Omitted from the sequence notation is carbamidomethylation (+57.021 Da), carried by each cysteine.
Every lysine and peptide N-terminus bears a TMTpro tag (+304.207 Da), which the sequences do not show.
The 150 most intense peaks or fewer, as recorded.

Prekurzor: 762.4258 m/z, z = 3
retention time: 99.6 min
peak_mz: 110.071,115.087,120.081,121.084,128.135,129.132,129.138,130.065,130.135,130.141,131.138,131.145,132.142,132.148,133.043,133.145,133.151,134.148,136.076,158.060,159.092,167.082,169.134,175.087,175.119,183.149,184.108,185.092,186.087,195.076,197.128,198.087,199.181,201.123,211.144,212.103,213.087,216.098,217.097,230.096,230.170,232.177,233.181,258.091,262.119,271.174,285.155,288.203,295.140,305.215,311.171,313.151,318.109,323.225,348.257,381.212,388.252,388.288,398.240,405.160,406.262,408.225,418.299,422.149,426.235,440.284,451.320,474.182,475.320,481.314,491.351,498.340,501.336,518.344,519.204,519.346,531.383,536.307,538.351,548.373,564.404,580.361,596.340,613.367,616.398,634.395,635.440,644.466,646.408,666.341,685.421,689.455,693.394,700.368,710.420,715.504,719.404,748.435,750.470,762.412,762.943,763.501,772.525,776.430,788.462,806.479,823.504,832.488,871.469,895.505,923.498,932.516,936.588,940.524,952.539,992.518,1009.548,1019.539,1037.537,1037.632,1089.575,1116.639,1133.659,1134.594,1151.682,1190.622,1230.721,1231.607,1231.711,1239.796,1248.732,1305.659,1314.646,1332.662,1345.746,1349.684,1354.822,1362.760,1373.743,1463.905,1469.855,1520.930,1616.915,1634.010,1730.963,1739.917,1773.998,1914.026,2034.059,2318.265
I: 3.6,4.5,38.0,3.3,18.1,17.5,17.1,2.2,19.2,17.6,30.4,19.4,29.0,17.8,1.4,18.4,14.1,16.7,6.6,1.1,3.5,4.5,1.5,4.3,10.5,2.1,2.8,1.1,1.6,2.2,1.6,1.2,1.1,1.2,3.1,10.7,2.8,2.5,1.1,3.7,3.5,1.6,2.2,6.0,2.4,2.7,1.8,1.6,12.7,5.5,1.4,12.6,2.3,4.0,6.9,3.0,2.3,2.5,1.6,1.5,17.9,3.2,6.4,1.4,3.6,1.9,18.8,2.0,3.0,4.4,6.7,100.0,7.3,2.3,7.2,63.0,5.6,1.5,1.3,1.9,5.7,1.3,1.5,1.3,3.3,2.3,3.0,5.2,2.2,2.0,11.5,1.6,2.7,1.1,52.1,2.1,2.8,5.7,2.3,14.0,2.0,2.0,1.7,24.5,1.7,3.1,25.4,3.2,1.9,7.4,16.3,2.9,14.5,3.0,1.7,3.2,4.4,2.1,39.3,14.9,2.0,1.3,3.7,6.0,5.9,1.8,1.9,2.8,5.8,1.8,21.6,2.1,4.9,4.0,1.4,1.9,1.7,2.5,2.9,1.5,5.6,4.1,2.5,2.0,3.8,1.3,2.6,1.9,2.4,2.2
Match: TIPCFNPNTLLPDPLLR
Reliability: 99%
Close rivals: nothing close
Modifications: only the fixed ones; Theoretical neutral mass: 2284.2574 Da; Matched intensity: 77%; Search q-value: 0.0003; Protein match: Carbonic anhydrase-related protein (Ca8, Q5PPN4); Observed mass: 2284.256 Da
Ions assigned: 120.081 -> imm(F) | 121.084 -> imm(F) iso1 | 128.135 -> reporter | 129.132 -> reporter | 129.138 -> reporter | 130.135 -> reporter | 130.141 -> reporter | 131.138 -> reporter | 131.145 -> reporter | 132.142 -> reporter | 132.148 -> reporter | 133.043 -> imm(C(cam)) | 133.145 -> reporter | 133.151 -> reporter | 134.148 -> reporter | 175.119 -> y1 | 183.149 -> internal IP-28 | 184.108 -> internal NP-28 | 185.092 -> internal PD-28 | 198.087 -> internal NT-18 | 211.144 -> internal IP | 212.103 -> internal NP | 213.087 -> internal PD | 216.098 -> internal NT | 230.096 -> internal PC-28 | 258.091 -> internal PC | 262.119 -> internal FN | 271.174 -> y2-17 | 288.203 -> y2 | 295.140 -> internal PNT-18 | 305.215 -> cleaved tag | 313.151 -> internal PNT | 405.160 -> internal PCF | 406.262 -> b1 | 422.149 -> internal CFN | 426.235 -> internal PNTL | 481.314 -> y4-17 | 491.351 -> a2 | 498.340 -> y4 | 501.336 -> b2-18 | 519.204 -> internal PCFN | 519.346 -> b2 | 536.307 -> internal PDPLL | 596.340 -> y5-17 | 613.367 -> y5 | 616.398 -> b3 | 693.394 -> y6-17 | 710.420 -> y6 | 748.435 -> a4 | 776.430 -> b4 | 806.479 -> y7-17 | 823.504 -> y7 | 895.505 -> a5 | 923.498 -> b5 | 936.588 -> y8 | 1009.548 -> a6 | 1019.539 -> b6-18 | 1037.537 -> b6 | 1037.632 -> y9 | 1133.659 -> y10-18 | 1134.594 -> b7 | 1151.682 -> y10 | 1230.721 -> y11-18 | 1231.607 -> b8-17 | 1231.711 -> y11-17 | 1248.732 -> y11 | 1332.662 -> b9-17 | 1345.746 -> y12-17 | 1349.684 -> b9

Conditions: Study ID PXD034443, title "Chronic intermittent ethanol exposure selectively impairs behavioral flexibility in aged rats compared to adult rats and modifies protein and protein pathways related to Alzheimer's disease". The sample comes from Rattus norvegicus. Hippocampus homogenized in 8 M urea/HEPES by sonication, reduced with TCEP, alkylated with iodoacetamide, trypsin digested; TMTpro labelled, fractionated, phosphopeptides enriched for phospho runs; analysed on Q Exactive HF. Recorded for this sample: material: hippocampus; time: aged (70 weeks old at start); tmt mix: ethanol gavage and water gavage rats; fraction: 15. Proteins were digested with trypsin. MS instrument: Q Exactive HF.